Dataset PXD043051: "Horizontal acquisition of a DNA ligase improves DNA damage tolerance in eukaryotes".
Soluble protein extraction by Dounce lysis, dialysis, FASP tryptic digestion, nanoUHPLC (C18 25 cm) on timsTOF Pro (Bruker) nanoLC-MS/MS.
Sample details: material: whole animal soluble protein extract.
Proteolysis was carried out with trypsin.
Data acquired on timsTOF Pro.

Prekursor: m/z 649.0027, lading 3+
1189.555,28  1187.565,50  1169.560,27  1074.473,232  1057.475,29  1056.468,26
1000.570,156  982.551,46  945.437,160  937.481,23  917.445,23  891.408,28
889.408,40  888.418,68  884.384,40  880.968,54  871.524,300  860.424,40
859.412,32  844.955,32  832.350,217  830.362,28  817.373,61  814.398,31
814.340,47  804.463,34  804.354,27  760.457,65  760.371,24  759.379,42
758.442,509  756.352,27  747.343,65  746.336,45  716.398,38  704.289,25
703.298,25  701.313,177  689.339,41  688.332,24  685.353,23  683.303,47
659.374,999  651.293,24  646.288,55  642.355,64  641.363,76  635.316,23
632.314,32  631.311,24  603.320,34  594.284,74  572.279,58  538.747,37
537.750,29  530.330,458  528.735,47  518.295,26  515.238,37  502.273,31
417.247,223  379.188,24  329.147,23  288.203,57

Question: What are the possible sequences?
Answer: ADAADKEMLELVELELR, almost certain, 99%

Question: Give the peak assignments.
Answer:
288.203: y(2)
417.247: y(3)
530.330: y(4)
659.374: y(5)
758.442: y(6)
871.524: y(7)
1000.570: y(8)
937.481: y(16)++
329.147: b(4)
701.313: b(7)
832.350: b(8)
945.437: b(9)
1074.473: b(10)
537.750: b(10)++
1187.565: b(11)
594.284: b(11)++
641.363: y(5)-H2O
642.355: y(5)-NH3
982.551: y(8)-H2O
683.303: b(7)-H2O
814.340: b(8)-H2O
1056.468: b(10)-H2O
528.735: b(10)-H2O++
1169.560: b(11)-H2O
635.316: b(12)-NH3++
804.354: a(8)
917.445: a(9)
502.273: int. KEML
1057.475: b(10)-H2O isotope

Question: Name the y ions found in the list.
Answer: y2, y3, y4, y5, y6, y7, y8 and y16.

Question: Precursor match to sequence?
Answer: Calc. m/z 649.0031, error -0.6 ppm.